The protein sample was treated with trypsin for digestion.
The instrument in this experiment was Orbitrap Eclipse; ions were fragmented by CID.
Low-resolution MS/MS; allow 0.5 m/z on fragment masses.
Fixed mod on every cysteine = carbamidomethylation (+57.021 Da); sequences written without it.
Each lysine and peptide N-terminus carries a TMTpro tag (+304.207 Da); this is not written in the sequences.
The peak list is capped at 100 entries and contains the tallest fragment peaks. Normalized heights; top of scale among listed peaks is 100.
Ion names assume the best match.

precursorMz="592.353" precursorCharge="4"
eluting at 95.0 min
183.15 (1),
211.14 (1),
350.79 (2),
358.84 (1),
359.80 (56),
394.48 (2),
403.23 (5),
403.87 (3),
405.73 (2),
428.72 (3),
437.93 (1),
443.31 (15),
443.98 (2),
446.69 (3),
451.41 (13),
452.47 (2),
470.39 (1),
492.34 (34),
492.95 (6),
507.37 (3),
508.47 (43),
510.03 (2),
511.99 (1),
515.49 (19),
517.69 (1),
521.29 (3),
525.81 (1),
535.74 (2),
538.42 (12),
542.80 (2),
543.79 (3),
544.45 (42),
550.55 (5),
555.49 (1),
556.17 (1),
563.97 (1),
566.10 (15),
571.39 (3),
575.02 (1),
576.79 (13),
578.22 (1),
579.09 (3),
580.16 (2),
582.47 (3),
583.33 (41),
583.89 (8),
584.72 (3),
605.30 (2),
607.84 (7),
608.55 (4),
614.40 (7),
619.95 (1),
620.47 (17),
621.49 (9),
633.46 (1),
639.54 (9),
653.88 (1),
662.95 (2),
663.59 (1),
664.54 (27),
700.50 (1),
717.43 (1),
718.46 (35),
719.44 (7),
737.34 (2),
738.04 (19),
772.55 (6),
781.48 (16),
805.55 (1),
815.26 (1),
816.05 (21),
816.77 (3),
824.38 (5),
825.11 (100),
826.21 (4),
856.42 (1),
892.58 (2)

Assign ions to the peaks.
- y1 +K, 451.41
- y2 +G, 508.47
- y4 +PL, 718.46
- y4²⁺, 359.80
- y8²⁺, 576.79
- b6²⁺, 664.54
- b7²⁺ +F, 738.04
- b8²⁺ +S, 781.48
- b9²⁺ +S, 825.11
- b9-H2O²⁺, 816.05
- y1 isotope, 452.47
- y4 isotope, 719.44

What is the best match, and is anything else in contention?
SKDFQLFSSPLGK
Estimated confidence: 0.99

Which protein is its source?
Serotransferrin (Tf, Q921I1), residues 298 to 310.

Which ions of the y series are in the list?
y1, y2, y4 and y8.